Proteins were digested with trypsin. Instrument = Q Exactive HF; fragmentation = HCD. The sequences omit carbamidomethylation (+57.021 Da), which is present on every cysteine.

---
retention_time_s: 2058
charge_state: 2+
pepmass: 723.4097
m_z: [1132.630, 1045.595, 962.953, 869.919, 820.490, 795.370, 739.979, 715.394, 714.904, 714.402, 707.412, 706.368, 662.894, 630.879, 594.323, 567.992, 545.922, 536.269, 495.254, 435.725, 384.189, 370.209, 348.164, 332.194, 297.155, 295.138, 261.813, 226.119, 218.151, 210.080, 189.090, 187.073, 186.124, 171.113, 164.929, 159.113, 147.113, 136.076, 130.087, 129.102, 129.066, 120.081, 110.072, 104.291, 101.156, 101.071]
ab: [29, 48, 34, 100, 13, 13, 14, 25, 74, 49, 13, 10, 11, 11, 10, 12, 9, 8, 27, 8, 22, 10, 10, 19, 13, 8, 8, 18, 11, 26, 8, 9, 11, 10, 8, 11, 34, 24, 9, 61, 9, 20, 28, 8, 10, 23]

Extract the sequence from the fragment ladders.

Precursor m/z 723.4097, charge 2+, neutral mass 1444.805 Da.

y ions: C-terminus first, starting mass water plus a proton (19.018):
y1 147.113: +128.095 = K
y2 218.151: +71.038 = A
y3 332.194: +114.043 = N
y4 495.254: +163.060 = Y
y5 594.323: +99.069 = V
y6 707.412: +113.089 = L/I
y7 820.490: +113.078 = L/I
y9 1045.595: +225.105 = possibly P + Q (order not shown)
y10 1132.630: +87.035 = S
Interval from the last y ion to the full peptide (MH+): 313.18 = an open gap

Putting the steps together: [313.18 Da]S[225.105 Da]LLVYNAK. This is not a full sequence. L is written for L/I.

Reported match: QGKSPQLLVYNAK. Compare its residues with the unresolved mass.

313.18 Da is QGK, whose residues add up to 313.175.
225.105 Da is PQ, whose residues add up to 225.111.
Whole peptide: calculated 1444.804 Da, measured 1444.805.

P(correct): 0.99
Explained peaks:
ion	m/z
precursor-NH3++	714.904
y1-H2O	129.102
precursor-H2O++	714.402
y9	1045.595
y1	147.113
y10	1132.630
y4	495.254
imm. Y	136.076
a1	101.071
b4-NH3	384.189
y3	332.194
int(PQ)	226.119
b3-NH3	297.155
y7	820.490
y6	707.412
y2	218.151
int(GK)	186.124
y11++	630.879
y5	594.323
b7++	370.209
y1-NH3	130.087